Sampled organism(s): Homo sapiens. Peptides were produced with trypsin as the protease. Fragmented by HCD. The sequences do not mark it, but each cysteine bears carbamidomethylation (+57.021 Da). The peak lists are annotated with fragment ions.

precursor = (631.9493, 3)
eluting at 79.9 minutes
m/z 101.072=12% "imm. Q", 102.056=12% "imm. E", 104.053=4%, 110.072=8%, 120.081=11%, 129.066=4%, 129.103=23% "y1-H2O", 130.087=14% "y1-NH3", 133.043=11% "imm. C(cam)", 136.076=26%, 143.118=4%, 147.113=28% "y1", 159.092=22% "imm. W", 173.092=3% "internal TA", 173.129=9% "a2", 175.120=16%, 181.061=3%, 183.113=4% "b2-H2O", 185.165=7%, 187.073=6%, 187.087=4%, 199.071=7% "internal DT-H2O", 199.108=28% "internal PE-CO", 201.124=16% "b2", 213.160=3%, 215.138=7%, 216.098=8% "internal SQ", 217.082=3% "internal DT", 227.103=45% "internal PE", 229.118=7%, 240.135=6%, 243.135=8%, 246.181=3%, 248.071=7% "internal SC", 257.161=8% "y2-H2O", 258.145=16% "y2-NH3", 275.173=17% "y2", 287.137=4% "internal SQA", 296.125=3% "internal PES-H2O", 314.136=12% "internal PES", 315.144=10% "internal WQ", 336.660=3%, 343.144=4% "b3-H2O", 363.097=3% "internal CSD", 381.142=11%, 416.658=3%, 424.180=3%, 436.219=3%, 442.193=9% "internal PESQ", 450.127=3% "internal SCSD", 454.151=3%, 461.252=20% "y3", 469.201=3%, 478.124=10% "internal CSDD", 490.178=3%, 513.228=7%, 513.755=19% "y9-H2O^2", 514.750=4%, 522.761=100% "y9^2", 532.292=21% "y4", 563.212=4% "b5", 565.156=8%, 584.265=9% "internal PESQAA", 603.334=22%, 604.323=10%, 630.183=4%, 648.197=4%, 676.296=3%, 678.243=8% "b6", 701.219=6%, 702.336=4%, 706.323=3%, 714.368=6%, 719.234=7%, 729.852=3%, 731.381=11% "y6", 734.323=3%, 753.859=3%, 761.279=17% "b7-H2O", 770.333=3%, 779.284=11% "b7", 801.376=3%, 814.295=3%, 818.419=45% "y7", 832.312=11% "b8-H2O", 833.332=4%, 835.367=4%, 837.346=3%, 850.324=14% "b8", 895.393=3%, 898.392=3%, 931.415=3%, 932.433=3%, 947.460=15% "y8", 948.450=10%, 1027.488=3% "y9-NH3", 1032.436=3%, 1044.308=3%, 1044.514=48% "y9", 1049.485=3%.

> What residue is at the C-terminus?
It is lysine (K).

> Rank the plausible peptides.
LSCSDDTAPESQAAWQK 99%

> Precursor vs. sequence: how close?
theoretical_mz=631.9476; error=+2.6 ppm.